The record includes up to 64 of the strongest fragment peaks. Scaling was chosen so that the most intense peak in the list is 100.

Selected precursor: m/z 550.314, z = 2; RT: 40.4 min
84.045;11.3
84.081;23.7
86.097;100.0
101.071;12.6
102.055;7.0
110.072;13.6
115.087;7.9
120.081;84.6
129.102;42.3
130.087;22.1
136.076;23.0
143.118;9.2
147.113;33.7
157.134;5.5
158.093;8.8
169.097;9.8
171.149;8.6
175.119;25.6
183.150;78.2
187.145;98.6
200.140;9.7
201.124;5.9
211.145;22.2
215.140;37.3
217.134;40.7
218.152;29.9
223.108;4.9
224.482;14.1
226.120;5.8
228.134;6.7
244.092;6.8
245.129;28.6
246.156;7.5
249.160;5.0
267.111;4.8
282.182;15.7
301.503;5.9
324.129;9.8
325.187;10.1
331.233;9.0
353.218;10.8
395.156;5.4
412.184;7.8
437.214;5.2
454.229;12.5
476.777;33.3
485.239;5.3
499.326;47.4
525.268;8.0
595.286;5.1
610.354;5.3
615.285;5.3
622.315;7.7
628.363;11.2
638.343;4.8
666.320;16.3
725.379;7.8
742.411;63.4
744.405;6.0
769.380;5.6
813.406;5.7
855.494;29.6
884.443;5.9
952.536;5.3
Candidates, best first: {"FPINEPAIAK": "tentative", "FPINEPALAK": "tentative"}
Ion assignments for the leading candidate: y1 +K = 147.113, y2 +A = 218.152, y3 +I = 331.233, y5 +PA = 499.326, y6 +E = 628.363, y7 +N = 742.411, y8 +I = 855.494, y9 +P = 952.536, y9++ = 476.777, b2 +FP = 245.129, b7 = 769.380, y1-H2O = 129.102, y1-NH3 = 130.087, y2-H2O = 200.140, y2-NH3 = 201.124, y6-H2O = 610.354, y7-NH3 = 725.379, a2 = 217.134, int(PA) = 169.097, int(PI-CO) = 183.150, int(PI) = 211.145, int(IN) = 228.134, int(NE) = 244.092, int(PAI) = 282.182, int(PIN) = 325.187, int(PAIA) = 353.218, int(NEPA) = 412.184, int(PINE) = 454.229, imm. E-H2O = 84.045, imm. K-NH3 = 84.081, imm. L/I = 86.097, imm. E = 102.055, imm. F = 120.081

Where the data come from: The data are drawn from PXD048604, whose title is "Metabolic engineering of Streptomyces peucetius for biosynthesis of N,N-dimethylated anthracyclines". Sample from Streptomyces peucetius subsp. caesius. Digestion protease: trypsin. Instrument: Q Exactive HF, HCD.